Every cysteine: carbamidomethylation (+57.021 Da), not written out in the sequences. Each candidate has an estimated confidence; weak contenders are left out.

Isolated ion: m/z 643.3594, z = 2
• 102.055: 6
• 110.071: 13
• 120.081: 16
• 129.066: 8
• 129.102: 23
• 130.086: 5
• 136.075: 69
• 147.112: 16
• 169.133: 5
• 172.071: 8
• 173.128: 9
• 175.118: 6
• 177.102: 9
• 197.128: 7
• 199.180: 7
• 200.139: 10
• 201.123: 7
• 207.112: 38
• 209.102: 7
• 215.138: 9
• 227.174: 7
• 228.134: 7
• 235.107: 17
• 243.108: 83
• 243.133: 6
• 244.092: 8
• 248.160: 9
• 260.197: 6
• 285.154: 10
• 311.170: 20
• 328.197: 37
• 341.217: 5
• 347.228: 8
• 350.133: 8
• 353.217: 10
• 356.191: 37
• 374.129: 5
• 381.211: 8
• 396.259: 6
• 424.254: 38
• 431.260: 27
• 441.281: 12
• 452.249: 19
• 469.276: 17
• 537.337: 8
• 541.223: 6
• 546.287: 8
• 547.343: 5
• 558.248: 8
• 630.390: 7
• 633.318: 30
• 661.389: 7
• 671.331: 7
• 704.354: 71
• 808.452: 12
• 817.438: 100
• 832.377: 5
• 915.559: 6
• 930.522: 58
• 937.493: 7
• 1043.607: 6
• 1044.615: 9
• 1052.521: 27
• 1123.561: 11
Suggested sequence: AGNLLLASDGNIK
Estimated confidence: 0.99
Modified residues: none
Error: +0.4 ppm
Bond coverage: 10 of 12
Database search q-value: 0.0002
From protein: STE20-like serine/threonine-protein kinase isoform X1 (LOC116304580, A0A6P8IVR7)
Precursor neutral mass: 1284.704 Da
Order taken from the database: A1-G2, G10-N11
Fragment annotation:
• 102.055: 6 "n/a"
• 110.071: 13 "n/a"
• 120.081: 16 "n/a"
• 129.066: 8 "b2+"
• 129.102: 23 "y1-H2O+"
• 130.086: 5 "y1-NH3+"
• 136.075: 69 "n/a"
• 147.112: 16 "y1+"
• 169.133: 5 "n/a"
• 172.071: 8 "int. GN"
• 173.128: 9 "n/a"
• 175.118: 6 "n/a"
• 177.102: 9 "n/a"
• 197.128: 7 "n/a"
• 199.180: 7 "int. LL-CO"
• 200.139: 10 "int. NL-CO"
• 201.123: 7 "n/a"
• 207.112: 38 "n/a"
• 209.102: 7 "n/a"
• 215.138: 9 "n/a"
• 227.174: 7 "int. LL"
• 228.134: 7 "int. NL"
• 235.107: 17 "n/a"
• 243.108: 83 "b3+"
• 243.133: 6 "n/a"
• 244.092: 8 "n/a"
• 248.160: 9 "n/a"
• 260.197: 6 "y2+"
• 285.154: 10 "int. GNL"
• 311.170: 20 "n/a"
• 328.197: 37 "a4+"
• 341.217: 5 "int. NLL"
• 347.228: 8 "n/a"
• 350.133: 8 "n/a"
• 353.217: 10 "n/a"
• 356.191: 37 "b4+"
• 374.129: 5 "int. SDGN"
• 381.211: 8 "n/a"
• 396.259: 6 "n/a"
• 424.254: 38 "n/a"
• 431.260: 27 "y4+"
• 441.281: 12 "a5+"
• 452.249: 19 "b5-NH3+"
• 469.276: 17 "b5+"
• 537.337: 8 "n/a"
• 541.223: 6 "n/a"
• 546.287: 8 "y5+"
• 547.343: 5 "n/a"
• 558.248: 8 "n/a"
• 630.390: 7 "n/a"
• 633.318: 30 "y6+"
• 661.389: 7 "n/a"
• 671.331: 7 "n/a"
• 704.354: 71 "y7+"
• 808.452: 12 "n/a"
• 817.438: 100 "y8+"
• 832.377: 5 "n/a"
• 915.559: 6 "n/a"
• 930.522: 58 "y9+"
• 937.493: 7 "n/a"
• 1043.607: 6 "y10+"
• 1044.615: 9 "n/a"
• 1052.521: 27 "n/a"
• 1123.561: 11 "n/a"

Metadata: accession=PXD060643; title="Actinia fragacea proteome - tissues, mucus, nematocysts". The sample material stems from Actinia fragacea. Sample conditions: material: nematocysts; extract: SDT buffer protein extract, trypsin digest. Digestion: trypsin. Tandem mass spectra were obtained on Q Exactive HF.